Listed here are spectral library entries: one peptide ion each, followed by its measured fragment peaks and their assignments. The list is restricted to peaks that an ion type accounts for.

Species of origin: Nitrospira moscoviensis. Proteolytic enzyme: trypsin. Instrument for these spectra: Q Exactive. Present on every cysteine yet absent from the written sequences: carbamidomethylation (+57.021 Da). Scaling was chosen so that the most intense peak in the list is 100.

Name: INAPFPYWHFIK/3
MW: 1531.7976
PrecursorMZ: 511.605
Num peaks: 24
110.071 100 immonium H
120.080 64 immonium F
129.102 83 y1-H2O
130.086 68 y1-NH3
136.075 15 immonium Y
147.112 76 y1
159.092 12 immonium W
200.138 15 a2
211.106 18 b2-NH3
228.133 71 b2
260.195 30 y2
283.140 12 internal NAP
299.170 12 b3
407.263 11 y3
408.187 6 internal FPY
471.213 12 internal WHF
487.205 6 internal YWH
495.761 27 y7^2
544.324 21 y4
584.259 17 internal PYWH
730.400 17 y5
893.459 14 y6
990.511 56 y7
1137.574 8 y8
How sure: 99%